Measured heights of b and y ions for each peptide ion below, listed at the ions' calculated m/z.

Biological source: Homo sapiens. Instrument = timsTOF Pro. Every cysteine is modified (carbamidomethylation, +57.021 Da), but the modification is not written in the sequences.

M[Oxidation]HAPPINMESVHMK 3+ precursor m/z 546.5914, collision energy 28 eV
227.099 ... 97 (b4++)
275.626 ... 78 (b5++)
278.153 ... 26 (y2)
285.102 ... 40 (b2)
332.168 ... 61 (b6++)
356.139 ... 38 (b3)
389.189 ... 65 (b7++)
415.212 ... 32 (y3)
431.202 ... 47 (y7++)
453.191 ... 69 (b4)
488.223 ... 57 (y8++)
514.281 ... 43 (y4)
550.244 ... 100 (b5)
601.313 ... 42 (y5)
641.818 ... 46 (y11++)
663.328 ... 87 (b6)
680.810 ... 57 (b12++)
730.355 ... 37 (y6)
777.371 ... 43 (b7)
861.396 ... 77 (y7)
908.412 ... 40 (b8)
975.439 ... 32 (y8)

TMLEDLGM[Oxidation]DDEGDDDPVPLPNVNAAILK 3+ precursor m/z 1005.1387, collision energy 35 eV
346.180 ... 48 (b3)
373.281 ... 23 (y3)
444.318 ... 6 (y4)
470.285 ... 25 (y9++)
475.222 ... 16 (b4)
515.355 ... 7 (y5)
575.353 ... 100 (y11++)
590.249 ... 5 (b5)
629.398 ... 31 (y6)
673.414 ... 43 (y13++)
703.333 ... 30 (b6)
728.466 ... 19 (y7)
730.927 ... 22 (y14++)
842.509 ... 15 (y8)
907.390 ... 17 (b8)
939.562 ... 31 (y9)
996.500 ... 10 (y19++)
1022.417 ... 15 (b9)
1052.646 ... 17 (y10)
1137.444 ... 18 (b10)
1149.699 ... 16 (y11)
1266.486 ... 11 (b11)
1270.097 ... 19 (y24++)

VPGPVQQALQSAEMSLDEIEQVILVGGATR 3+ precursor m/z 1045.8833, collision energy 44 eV
254.150 ... 37 (b3)
276.167 ... 68 (y2)
351.203 ... 25 (b4)
404.225 ... 37 (y4)
461.247 ... 72 (y5)
507.309 ... 43 (y10++)
560.315 ... 100 (y6)
578.330 ... 16 (b6)
628.372 ... 39 (y12++)
673.399 ... 76 (y7)
706.388 ... 23 (b7)
777.425 ... 5 (b8)
786.483 ... 88 (y8)
885.552 ... 25 (y9)
890.509 ... 20 (b9)
1013.610 ... 19 (y10)
1018.568 ... 25 (b10)
1105.600 ... 48 (b11)
1142.653 ... 33 (y11)
1176.637 ... 42 (b12)
1255.737 ... 31 (y12)
1305.680 ... 21 (b13)
1384.779 ... 26 (y13)

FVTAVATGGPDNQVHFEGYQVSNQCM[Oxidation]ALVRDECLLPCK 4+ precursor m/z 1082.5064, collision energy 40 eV
348.192 ... 32 (b3)
404.196 ... 28 (y3)
419.229 ... 44 (b4)
517.736 ... 33 (y8++)
518.297 ... 97 (b5)
589.334 ... 63 (b6)
690.382 ... 100 (b7)
747.404 ... 48 (b8)
790.395 ... 43 (y6)
804.425 ... 26 (b9)
995.968 ... 83 (b19++)
1016.505 ... 52 (b11)
1169.045 ... 43 (y19++)
1343.608 ... 67 (y22++)

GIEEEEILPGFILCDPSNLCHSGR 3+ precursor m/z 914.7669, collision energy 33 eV
300.155 ... 40 (b3)
429.198 ... 42 (b4)
558.241 ... 79 (b5)
616.262 ... 27 (y5)
687.283 ... 71 (b6)
708.311 ... 34 (y12++)
800.367 ... 83 (b7)
866.898 ... 20 (y15++)
913.451 ... 100 (b8)
915.425 ... 72 (y16++)
971.967 ... 80 (y17++)
1027.474 ... 34 (y9)
1028.509 ... 59 (y18++)
1093.030 ... 11 (y19++)
1142.501 ... 23 (y10)
1157.551 ... 48 (y20++)
1214.594 ... 22 (b11)
1222.073 ... 36 (y21++)
1286.594 ... 26 (y22++)

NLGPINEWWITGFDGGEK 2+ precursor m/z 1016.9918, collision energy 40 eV
228.134 ... 70 (b2)
382.208 ... 7 (b4)
390.198 ... 29 (y4)
495.293 ... 50 (b5)
505.225 ... 72 (y5)
652.294 ... 70 (y6)
709.315 ... 73 (y7)
738.378 ... 44 (b7)
810.363 ... 100 (y8)
923.447 ... 41 (y9)
924.457 ... 37 (b8)
1109.526 ... 48 (y10)
1110.537 ... 8 (b9)
1223.621 ... 33 (b10)
1295.605 ... 6 (y11)
1424.648 ... 36 (y12)

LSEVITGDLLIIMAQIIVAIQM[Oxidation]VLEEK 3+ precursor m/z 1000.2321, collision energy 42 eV
405.198 ... 67 (y3)
429.234 ... 100 (b4)
518.282 ... 63 (y4)
538.786 ... 71 (y9++)
542.318 ... 62 (b5)
643.366 ... 20 (b6)
700.388 ... 37 (b7)
800.953 ... 72 (y14++)
815.415 ... 79 (b8)
892.444 ... 37 (y7)
928.499 ... 66 (b9)
1041.583 ... 53 (b10)
1076.566 ... 78 (y9)
1154.667 ... 63 (b11)
1175.634 ... 83 (y10)
1229.189 ... 44 (y22++)

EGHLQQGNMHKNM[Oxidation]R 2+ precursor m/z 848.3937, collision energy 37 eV
324.130 ... 22 (b3)
436.197 ... 31 (y3)
701.351 ... 100 (y5)
750.353 ... 45 (b7)
832.392 ... 24 (y6)
864.396 ... 46 (b8)
946.435 ... 49 (y7)
995.436 ... 31 (b9)
1131.515 ... 26 (y9)

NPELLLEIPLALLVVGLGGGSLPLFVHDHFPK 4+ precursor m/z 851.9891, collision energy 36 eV
244.166 ... 58 (y2)
454.230 ... 73 (b4)
528.293 ... 35 (y4)
567.314 ... 100 (b5)
618.830 ... 71 (y10++)
643.320 ... 49 (y5)
675.372 ... 93 (y11++)
680.398 ... 78 (b6)
747.399 ... 48 (y13++)
775.909 ... 60 (y14++)
780.379 ... 34 (y6)
804.420 ... 52 (y15++)
809.440 ... 26 (b7)
860.962 ... 68 (y16++)
879.447 ... 38 (y7)
889.473 ... 82 (y17++)
922.524 ... 31 (b8)
939.007 ... 93 (y18++)
988.541 ... 49 (y19++)
1019.577 ... 32 (b9)
1026.516 ... 46 (y8)
1045.083 ... 43 (y20++)
1203.698 ... 24 (b11)
1236.652 ... 6 (y10)
1316.782 ... 43 (b12)

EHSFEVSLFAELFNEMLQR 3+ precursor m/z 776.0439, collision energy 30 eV
538.756 ... 90 (b9++)
547.302 ... 45 (y4)
638.796 ... 49 (b11++)
676.345 ... 80 (y5)
695.338 ... 53 (b12++)
729.320 ... 48 (b6)
768.872 ... 75 (b13++)
790.388 ... 50 (y6)
816.352 ... 40 (b7)
929.436 ... 52 (b8)
937.456 ... 100 (y7)
1050.540 ... 49 (y8)
1250.620 ... 26 (y10)

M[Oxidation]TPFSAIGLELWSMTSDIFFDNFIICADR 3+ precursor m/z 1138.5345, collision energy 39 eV
361.183 ... 51 (y3)
521.214 ... 100 (y4)
634.298 ... 42 (y5)
635.798 ... 50 (y10++)
651.281 ... 7 (b6)
709.332 ... 62 (y11++)
747.382 ... 45 (y6)
764.365 ... 80 (b7)
821.386 ... 48 (b8)
894.450 ... 57 (y7)
934.470 ... 47 (b9)
1008.493 ... 57 (y8)
1063.513 ... 21 (b10)
1119.503 ... 22 (y18++)
1123.520 ... 71 (y9)
1270.589 ... 19 (y10)
1449.708 ... 21 (b13)

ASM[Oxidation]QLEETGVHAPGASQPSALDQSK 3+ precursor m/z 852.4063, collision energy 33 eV
434.170 ... 73 (b4)
477.230 ... 69 (y4)
547.254 ... 62 (b5)
805.340 ... 70 (b7)
845.436 ... 66 (y8)
1125.553 ... 100 (y22++)

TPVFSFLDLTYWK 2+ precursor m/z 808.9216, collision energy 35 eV
199.108 ... 80 (b2)
445.245 ... 83 (b4)
496.255 ... 74 (y3)
532.277 ... 76 (b5)
679.345 ... 47 (b6)
710.387 ... 69 (y5)
792.429 ... 64 (b7)
938.498 ... 100 (y7)
1085.567 ... 10 (y8)

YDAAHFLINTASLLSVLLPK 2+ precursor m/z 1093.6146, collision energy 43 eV
558.231 ... 37 (b5)
569.402 ... 94 (y5)
656.434 ... 68 (y6)
705.299 ... 100 (b6)
818.383 ... 85 (b7)
931.467 ... 66 (b8)
1040.671 ... 99 (y10)